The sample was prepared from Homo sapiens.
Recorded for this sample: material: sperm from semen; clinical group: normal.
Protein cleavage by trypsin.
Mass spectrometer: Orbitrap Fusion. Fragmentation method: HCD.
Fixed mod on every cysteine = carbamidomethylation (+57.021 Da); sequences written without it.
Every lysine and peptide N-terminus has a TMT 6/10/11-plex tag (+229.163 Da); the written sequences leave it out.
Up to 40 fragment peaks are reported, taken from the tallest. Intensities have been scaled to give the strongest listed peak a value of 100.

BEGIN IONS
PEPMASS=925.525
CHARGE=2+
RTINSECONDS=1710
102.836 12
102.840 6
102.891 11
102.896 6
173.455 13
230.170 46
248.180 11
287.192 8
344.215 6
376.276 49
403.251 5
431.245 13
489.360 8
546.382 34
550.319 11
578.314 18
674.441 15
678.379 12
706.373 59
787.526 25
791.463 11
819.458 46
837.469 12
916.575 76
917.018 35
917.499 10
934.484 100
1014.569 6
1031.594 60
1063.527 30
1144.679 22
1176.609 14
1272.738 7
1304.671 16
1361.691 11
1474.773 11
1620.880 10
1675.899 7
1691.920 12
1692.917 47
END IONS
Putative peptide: GGSFQLN(deam)ELQGLK [confident]
Mods: deamidation on N7
Elemental formula: C77[13C]8H138N18[15N]2O25
Calculated mass: 1849.0351 Da
Protein: Lactotransferrin (LTF, P02788)
Location: 120-132
Precursor neutral mass: 1849.035 Da
Assignments: 934.484 is b7, 916.575 is y6, 1031.594 is y7, 706.373 is b5, 376.276 is y1, 230.170 is tag ion, 819.458 is b6, 917.018 is prec-17^2, 546.382 is y3, 1063.527 is b8, 787.526 is y5, 1144.679 is y8, 578.314 is b4, 1304.671 is b10, 674.441 is y4, 1176.609 is b9, 431.245 is b3, 678.379 is a5, 550.319 is a4, 1474.773 is b12, 1361.691 is b11, 791.463 is a6, 287.192 is b1, 489.360 is y2, 1272.738 is y9, 1014.569 is y7-17, 344.215 is b2, 403.251 is a3